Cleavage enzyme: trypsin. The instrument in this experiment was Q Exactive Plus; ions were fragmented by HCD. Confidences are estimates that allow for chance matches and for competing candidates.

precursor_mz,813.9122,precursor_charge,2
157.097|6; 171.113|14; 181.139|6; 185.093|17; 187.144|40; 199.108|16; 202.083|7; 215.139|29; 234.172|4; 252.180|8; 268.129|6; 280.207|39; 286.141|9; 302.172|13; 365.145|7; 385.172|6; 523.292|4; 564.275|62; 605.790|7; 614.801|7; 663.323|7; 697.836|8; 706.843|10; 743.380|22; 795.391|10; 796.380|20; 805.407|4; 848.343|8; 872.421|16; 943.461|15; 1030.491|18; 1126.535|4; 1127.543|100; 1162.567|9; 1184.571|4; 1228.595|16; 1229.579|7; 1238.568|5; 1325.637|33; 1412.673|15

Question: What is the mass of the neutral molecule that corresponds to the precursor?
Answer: The value is 1625.810 Da, the product of (m/z − 1.00728) and 2.

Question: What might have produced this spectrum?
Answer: TLSPTPSAEGYQDVR[Label:13C(6)] (0.99)

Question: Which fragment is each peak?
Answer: 181.139 (y(1)), 280.207 (y(2)), 523.292 (y(4)), 743.380 (y(6)), 872.421 (y(7)), 943.461 (y(8)), 1030.491 (y(9)), 1127.543 (y(10)), 564.275 (y(10)^2+), 1228.595 (y(11)), 614.801 (y(11)^2+), 1325.637 (y(12)), 663.323 (y(12)^2+), 1412.673 (y(13)), 706.843 (y(13)^2+), 215.139 (b(2)), 302.172 (b(3)), 605.790 (y(11)-H2O^2+), 697.836 (y(13)-H2O^2+), 187.144 (a(2)), 157.097 (internal-SP-CO), 171.113 (internal-PT-CO), 185.093 (internal-SP), 199.108 (internal-PT), 268.129 (internal-SPT-H2O), 286.141 (internal-SPT), 385.172 (internal-PSAE)

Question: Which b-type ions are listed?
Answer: b2 and b3.

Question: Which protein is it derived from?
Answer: Actin-binding LIM protein 1 (ABLIM1, O14639), residues 429 to 443.

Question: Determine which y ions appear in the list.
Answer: y1, y2, y4, y6, y7, y8, y9, y10, y11, y12 and y13.